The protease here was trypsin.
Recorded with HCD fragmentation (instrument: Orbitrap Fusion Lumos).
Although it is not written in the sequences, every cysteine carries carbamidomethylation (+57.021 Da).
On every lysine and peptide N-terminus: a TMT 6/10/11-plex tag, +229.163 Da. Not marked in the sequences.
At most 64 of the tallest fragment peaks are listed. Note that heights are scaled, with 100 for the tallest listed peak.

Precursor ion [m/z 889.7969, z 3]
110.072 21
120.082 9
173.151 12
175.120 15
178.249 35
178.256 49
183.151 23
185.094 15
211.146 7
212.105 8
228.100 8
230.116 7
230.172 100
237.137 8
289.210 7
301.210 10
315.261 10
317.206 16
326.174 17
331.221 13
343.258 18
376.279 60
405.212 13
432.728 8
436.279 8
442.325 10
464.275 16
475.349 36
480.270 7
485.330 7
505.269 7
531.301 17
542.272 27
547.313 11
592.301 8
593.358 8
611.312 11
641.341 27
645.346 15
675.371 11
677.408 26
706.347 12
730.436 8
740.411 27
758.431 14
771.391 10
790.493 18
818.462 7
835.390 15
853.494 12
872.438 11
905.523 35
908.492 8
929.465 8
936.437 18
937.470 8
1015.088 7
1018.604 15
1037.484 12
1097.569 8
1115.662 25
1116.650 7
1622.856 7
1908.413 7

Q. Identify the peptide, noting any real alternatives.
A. M[Oxidation]QSNETTTTQANPIDLSDVK (firm)

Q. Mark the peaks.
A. 230.17 [intact tag] | 326.17 [internal PID] | 376.28 [y1] | 475.35 [y2] | 505.27 [b2] | 592.30 [b3] | 677.41 [y4] | 706.35 [b4] | 771.39 [b5-64] | 790.49 [y5] | 835.39 [b5] | 872.44 [b6-64] | 905.52 [y6] | 908.49 [y15-17(2+)] | 936.44 [b6] | 1018.60 [y7] | 1037.48 [b7] | 1115.66 [y8]

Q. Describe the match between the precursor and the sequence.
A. The calculated m/z is 889.7898, so the error is +8.0 ppm.

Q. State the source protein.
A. Uncharacterized protein (Dhaf_1039, B8FZM5), residues 1 to 20.

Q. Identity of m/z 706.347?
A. At m/z 706.347: b4, corresponding to the first 4 residues (MQSN), charge 1+.

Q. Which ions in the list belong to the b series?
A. b2, b3, b4, b5, b6 and b7.